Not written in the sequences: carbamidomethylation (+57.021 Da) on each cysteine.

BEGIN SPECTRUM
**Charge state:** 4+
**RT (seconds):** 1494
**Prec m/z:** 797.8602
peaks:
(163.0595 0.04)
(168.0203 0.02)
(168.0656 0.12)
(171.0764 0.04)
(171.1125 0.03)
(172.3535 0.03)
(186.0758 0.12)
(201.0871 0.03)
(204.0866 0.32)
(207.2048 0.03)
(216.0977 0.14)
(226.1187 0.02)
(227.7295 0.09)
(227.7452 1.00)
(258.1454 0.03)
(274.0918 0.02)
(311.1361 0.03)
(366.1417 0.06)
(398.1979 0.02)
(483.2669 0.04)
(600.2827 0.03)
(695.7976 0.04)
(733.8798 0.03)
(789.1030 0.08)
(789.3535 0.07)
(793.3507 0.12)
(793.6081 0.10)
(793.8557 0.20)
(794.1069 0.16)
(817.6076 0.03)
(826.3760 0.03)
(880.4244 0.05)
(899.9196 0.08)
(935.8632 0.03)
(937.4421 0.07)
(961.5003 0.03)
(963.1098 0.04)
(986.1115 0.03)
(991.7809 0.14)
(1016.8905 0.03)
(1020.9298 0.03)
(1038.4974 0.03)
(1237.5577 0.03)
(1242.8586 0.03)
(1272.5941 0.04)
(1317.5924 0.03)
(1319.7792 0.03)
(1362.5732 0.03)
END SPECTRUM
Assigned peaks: 793.8557 -> precursor-NH3^4+ 13C | 794.1069 -> precursor-NH3^4+ 13C2 | 991.7809 -> y28^3+ | 216.0977 -> b2 | 793.3507 -> precursor-H2O^4+ | 793.6081 -> precursor-NH3^4+ | 899.9196 -> y17^2+ | 937.4421 -> y9 | 880.4244 -> y8 | 1272.5941 -> y12 | 695.7976 -> b13^2+ | 483.2669 -> y4 | 1038.4974 -> y10 | 600.2827 -> y17^3+ | 826.3760 -> b8 | 258.1454 -> y2-NH3
Sequence: TNSDSALHQSTM(+15.99)TPTQAESFTGGPQDAHQK (prob. 0.90)
PTMs: oxidation on M12 | Share of listed intensity explained: 33% | Cleavages seen: 8 of 29 | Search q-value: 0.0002 | Neutral mass: 3187.412 Da

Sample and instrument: Enzyme used for proteolysis: trypsin. The spectra were recorded with HCD fragmentation.